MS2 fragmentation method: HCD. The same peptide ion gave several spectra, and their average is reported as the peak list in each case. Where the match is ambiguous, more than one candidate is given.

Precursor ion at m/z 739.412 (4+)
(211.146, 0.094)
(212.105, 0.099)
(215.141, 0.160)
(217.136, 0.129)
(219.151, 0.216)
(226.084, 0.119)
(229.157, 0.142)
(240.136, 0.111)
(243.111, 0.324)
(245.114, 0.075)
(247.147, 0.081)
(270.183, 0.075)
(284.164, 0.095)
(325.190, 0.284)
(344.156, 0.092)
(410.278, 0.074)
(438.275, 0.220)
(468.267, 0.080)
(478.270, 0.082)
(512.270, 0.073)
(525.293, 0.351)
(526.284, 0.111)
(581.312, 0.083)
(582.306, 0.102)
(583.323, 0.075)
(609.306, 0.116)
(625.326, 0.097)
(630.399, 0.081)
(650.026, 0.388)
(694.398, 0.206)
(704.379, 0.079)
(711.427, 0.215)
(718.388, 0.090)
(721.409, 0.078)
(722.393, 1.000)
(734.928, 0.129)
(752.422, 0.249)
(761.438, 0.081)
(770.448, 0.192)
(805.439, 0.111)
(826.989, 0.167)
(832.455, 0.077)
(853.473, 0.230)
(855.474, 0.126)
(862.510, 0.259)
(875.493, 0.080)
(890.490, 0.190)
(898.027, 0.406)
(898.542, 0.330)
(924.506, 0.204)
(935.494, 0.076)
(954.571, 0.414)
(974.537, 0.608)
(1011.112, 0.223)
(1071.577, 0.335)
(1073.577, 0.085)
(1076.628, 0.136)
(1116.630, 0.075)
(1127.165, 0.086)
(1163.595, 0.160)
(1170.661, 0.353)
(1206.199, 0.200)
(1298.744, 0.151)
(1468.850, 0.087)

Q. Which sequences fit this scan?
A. NGATTVASTMIIAALAGIKVFATGGIGGVHR, probability 0.99

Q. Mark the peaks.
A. 219.151 int VF-CO, 226.084 b3-NH3, 243.111 b3, 247.147 int VF, 344.156 b4, 468.267 y4, 525.293 y5, 734.928 y15^2+, 752.422 y8, 761.438 y16-H2O^2+, 770.448 y16^2+, 826.989 y17^2+, 853.473 y9, 862.510 y18^2+, 898.027 y19^2+, 898.542 y19^2+ isotope, 924.506 y10, 954.571 y20^2+, 1011.112 y21^2+, 1071.577 y11, 1076.628 y22^2+, 1127.165 y23^2+, 1206.199 y25^2+, 1298.744 y13, 1468.850 y15

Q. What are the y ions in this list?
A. y4, y5, y8, y9, y10, y11, y13, y15, y16, y17, y18, y19, y20, y21, y22, y23 and y25.

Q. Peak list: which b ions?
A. b3 and b4.